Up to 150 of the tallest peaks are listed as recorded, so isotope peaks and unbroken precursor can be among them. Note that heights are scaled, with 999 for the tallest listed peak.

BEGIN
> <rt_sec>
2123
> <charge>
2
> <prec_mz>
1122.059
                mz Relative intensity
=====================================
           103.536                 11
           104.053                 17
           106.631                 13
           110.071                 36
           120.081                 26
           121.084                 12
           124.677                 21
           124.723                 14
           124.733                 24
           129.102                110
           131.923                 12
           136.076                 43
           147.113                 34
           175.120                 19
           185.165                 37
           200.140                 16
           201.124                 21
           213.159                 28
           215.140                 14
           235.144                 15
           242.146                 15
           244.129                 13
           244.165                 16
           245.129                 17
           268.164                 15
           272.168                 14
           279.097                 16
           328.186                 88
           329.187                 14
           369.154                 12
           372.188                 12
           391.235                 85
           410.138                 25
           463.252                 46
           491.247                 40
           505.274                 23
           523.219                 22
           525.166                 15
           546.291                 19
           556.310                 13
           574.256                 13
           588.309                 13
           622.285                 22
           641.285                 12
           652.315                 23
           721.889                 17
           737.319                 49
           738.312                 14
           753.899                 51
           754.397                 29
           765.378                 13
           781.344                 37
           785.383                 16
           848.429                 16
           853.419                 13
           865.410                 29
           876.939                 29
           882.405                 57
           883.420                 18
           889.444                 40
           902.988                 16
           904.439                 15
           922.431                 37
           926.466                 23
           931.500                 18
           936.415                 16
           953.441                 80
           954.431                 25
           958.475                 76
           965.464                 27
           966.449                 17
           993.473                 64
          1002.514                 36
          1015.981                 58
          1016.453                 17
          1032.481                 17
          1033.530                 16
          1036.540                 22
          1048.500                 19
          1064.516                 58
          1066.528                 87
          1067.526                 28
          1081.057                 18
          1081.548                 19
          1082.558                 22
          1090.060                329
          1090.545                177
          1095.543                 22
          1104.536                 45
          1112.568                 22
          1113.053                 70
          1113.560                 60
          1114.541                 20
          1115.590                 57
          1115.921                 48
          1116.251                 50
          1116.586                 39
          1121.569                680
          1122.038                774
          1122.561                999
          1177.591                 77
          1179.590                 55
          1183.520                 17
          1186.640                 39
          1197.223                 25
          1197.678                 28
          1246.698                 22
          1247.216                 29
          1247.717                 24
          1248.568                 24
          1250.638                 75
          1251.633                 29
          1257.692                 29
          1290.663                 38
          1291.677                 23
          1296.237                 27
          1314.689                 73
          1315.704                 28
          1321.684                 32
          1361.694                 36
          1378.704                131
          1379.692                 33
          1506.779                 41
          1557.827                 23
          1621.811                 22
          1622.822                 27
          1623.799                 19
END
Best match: LVDYMDKGAAIIATEM(ox)NPFK
Estimated confidence: near certain, 99%
Molecular formula: C100H159N23O31S2 | Cleavages seen: 17 of 19 | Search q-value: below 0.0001 | Order not shown by the fragments: L1-V2, P18-F19
Fragment annotation:
* 104.053 = M immonium
* 120.081 = F immonium
* 129.102 = y1-H2O
* 136.076 = Y immonium
* 147.113 = y1
* 185.165 = a2
* 213.159 = b2
* 244.129 = DK internal
* 245.129 = PF internal
* 279.097 = DY internal
* 328.186 = b3
* 329.187 = b3 isotope
* 372.188 = DKGA internal
* 391.235 = y3
* 410.138 = DYM internal
* 463.252 = a4
* 491.247 = b4
* 505.274 = y4
* 525.166 = DYMD internal
* 588.309 = y5-CH4SO
* 622.285 = b5
* 652.315 = y5
* 737.319 = b6
* 753.899 = y14(2+)
* 754.397 = y14(2+) isotope
* 781.344 = y6
* 865.410 = b7
* 876.939 = y16(2+)
* 882.405 = y7
* 889.444 = y8-CH4SO
* 904.439 = b8-H2O
* 922.431 = b8
* 926.466 = y17-CH4SO(2+)
* 936.415 = y8-NH3
* 953.441 = y8
* 958.475 = y17(2+)
* 966.449 = b18-H2O(2+)
* 993.473 = b9
* 1015.981 = y18(2+)
* 1048.500 = y9-H2O
* 1064.516 = b10
* 1066.528 = y9
* 1067.526 = y9 isotope
* 1090.060 = precursor-CH4SO(2+)
* 1113.053 = precursor-H2O(2+)
* 1113.560 = precursor-H2O(2+) isotope
* 1177.591 = b11
* 1179.590 = y10
* 1186.640 = y11-CH4SO
* 1250.638 = y11
* 1251.633 = y11 isotope
* 1290.663 = b12
* 1291.677 = b12 isotope
* 1321.684 = y12
* 1361.694 = b13
* 1378.704 = y13
* 1506.779 = y14
* 1557.827 = y15-CH4SO
* 1621.811 = y15
* 1622.822 = y15 isotope

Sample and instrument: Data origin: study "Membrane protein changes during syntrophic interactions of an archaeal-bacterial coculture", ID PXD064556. Organisms in this study: Nitratidesulfovibrio vulgaris str. Hildenborough and Methanococcus maripaludis S2. Sample conditions: treatment: monoculture; material: whole cells; medium: CCMA medium, anaerobic, 37 °C; time: stationary phase. The protease used was trypsin. Precursors were fragmented using HCD; instrument: Orbitrap Exploris 480.